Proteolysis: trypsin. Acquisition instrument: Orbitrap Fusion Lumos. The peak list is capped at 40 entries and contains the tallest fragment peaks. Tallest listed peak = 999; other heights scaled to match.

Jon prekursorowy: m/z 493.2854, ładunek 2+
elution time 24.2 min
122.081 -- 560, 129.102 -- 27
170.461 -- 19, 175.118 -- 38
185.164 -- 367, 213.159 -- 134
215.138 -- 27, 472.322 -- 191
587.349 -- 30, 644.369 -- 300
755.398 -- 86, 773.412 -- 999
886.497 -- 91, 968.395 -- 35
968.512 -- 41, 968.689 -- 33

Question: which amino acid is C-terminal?
R, arginine.

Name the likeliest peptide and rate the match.
VIEGDALLR
Conf.: 0.99

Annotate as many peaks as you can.
175.118: y1, 472.322: y4, 587.349: y5, 644.369: y6, 773.412: y7, 886.497: y8, 213.159: b2, 755.398: y7-H2O, 185.164: a2

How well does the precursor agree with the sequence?
The theoretical m/z is 493.2875, which gives an error of -4.2 ppm.

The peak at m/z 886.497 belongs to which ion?
You are looking at y8 at m/z 886.497, which corresponds to the last 8 residues (IEGDALLR), charge 1+.